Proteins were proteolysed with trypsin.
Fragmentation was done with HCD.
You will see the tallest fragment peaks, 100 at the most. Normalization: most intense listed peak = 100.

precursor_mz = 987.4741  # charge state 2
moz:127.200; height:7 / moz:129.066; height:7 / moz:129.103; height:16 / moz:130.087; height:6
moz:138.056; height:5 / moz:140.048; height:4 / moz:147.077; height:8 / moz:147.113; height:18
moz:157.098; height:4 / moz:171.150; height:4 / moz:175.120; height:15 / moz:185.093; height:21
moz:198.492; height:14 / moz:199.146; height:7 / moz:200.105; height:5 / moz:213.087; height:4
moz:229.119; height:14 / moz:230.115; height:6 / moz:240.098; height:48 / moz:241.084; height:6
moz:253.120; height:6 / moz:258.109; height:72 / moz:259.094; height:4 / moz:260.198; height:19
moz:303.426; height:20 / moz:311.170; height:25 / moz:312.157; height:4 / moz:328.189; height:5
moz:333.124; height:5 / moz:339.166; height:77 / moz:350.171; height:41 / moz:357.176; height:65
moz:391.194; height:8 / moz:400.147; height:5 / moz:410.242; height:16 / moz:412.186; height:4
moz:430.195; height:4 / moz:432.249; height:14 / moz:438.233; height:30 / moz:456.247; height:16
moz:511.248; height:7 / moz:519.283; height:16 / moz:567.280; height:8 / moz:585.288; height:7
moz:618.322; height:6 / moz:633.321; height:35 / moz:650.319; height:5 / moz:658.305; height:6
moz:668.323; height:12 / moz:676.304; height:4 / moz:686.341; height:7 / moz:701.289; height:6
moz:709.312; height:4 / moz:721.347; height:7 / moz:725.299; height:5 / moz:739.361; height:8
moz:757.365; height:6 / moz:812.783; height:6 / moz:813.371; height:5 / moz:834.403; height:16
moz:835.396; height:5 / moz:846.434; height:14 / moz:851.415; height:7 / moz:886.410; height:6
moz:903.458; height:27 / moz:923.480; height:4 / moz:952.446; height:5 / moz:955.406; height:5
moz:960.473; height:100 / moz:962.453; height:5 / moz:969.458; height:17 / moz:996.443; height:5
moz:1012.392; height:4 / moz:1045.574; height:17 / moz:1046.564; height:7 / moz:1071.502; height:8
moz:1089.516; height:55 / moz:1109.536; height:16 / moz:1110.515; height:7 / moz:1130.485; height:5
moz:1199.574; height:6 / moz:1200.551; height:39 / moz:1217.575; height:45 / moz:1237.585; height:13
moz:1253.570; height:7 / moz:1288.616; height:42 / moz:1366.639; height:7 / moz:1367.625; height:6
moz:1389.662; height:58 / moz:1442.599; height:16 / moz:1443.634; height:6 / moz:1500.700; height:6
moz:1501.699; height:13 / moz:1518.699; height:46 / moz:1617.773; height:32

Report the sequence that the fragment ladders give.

For precursor m/z 987.4741 and charge 2+: neutral mass 1972.934 Da.

We read the y series from the C-terminus, starting from water plus a proton (19.018):
y1 147.113: +128.095 = K
y2 260.198: +113.085 = L/I
y4 432.249: +172.051 = tentatively D + G, order unknown
y5 519.283: +87.034 = S
y6 633.321: +114.038 = N
y(n) 846.434: +213.113 = tentatively G + R, or N + V, order unknown
y(n) 903.458: +57.024 = G
y(n) 960.473: +57.015 = G
y(n) 1089.516: +129.043 = E
y(n) 1217.575: +128.059 = Q
y(n) 1288.616: +71.041 = A
y(n) 1389.662: +101.046 = T
y(n) 1518.699: +129.037 = E
y(n) 1617.773: +99.074 = V
Gap from the last y ion to MH+: 356.17 = an unassigned stretch

The b-ion series, read from the N-terminus, with a start of 1.007 (one proton):
b2 258.109: +257.102 = tentatively A + W, or C(+57.02) + P, or E + Q, order unknown
b3 357.176: +99.067 = V
b4 456.247: +99.071 = V
b5 585.288: +129.041 = E
b6 686.341: +101.053 = T
b7 757.365: +71.024 = A
b(n) 1071.502: +314.137 = tentatively Q + W, order unknown

What the steps support is (257.102 Da)VVETAQEGG(213.113 Da)NS(172.051 Da)LK; they leave the rest open. Leu and Ile weigh the same, so both are written L.

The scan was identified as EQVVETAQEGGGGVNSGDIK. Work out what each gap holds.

257.102 = EQ (calculated 257.101)
213.113 = GGV (calculated 213.111)
172.051 = GD (calculated 172.048)
The peptide's calculated mass is 1972.934 Da.

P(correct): 99%
Peak annotations: y1 = 147.11, y2 = 260.20, y4 = 432.25, y5 = 519.28, y6 = 633.32, y9 = 846.43, y10 = 903.46, y11 = 960.47, y12 = 1089.52, y13 = 1217.58, y14 = 1288.62, y15 = 1389.66, y16 = 1518.70, y17 = 1617.77, b2 = 258.11, b3 = 357.18, b4 = 456.25, b5 = 585.29, b6 = 686.34, b7 = 757.37, b10 = 1071.50, y1-H2O = 129.10, y1-NH3 = 130.09, y13-H2O = 1199.57, y13-NH3 = 1200.55, y16-H2O = 1500.70, y16-NH3 = 1501.70, b2-H2O = 240.10, b2-NH3 = 241.08, b3-H2O = 339.17, b4-H2O = 438.23, b5-H2O = 567.28, b6-H2O = 668.32, b7-H2O = 739.36, b11-H2O = 1110.52, a2 = 230.12, int GV = 157.10, int VV-CO = 171.15, int VV = 199.15, int AQ = 200.11, int VE = 229.12, int VVE = 328.19, int ETAQ = 430.20